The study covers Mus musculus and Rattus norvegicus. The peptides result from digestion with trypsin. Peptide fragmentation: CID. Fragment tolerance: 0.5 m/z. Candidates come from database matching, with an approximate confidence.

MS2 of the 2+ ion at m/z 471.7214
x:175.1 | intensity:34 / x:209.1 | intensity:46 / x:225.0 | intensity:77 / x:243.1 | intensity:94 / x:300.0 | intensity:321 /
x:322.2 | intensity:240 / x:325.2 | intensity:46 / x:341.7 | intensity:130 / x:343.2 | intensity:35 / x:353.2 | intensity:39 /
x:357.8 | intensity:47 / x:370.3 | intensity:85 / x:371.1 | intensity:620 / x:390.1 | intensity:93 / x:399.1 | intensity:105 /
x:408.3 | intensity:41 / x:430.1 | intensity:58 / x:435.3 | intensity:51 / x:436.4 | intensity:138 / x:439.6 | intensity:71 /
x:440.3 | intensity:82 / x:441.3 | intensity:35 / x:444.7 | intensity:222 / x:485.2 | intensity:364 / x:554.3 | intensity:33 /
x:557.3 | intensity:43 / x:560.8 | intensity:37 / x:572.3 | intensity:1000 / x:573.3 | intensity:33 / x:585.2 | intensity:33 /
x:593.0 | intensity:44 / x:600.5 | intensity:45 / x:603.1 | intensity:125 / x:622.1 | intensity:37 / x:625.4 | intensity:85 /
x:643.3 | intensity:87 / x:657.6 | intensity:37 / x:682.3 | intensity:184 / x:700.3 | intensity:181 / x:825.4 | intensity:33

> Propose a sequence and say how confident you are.
(fo)-VDGASYFR, probability 90%

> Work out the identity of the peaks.
175.1: y1 | 225.0: b2-H2O | 243.1: b2 | 300.0: b3 | 322.2: y2 | 341.7: y6-H2O^2+ | 343.2: a4 | 353.2: b4-H2O | 371.1: b4 | 408.3: y7^2+ | 430.1: a5 | 485.2: y3 | 554.3: y4-H2O | 572.3: y4 | 573.3: y4 iso1 | 603.1: b6-H2O | 625.4: y5-H2O | 643.3: y5 | 682.3: y6-H2O | 700.3: y6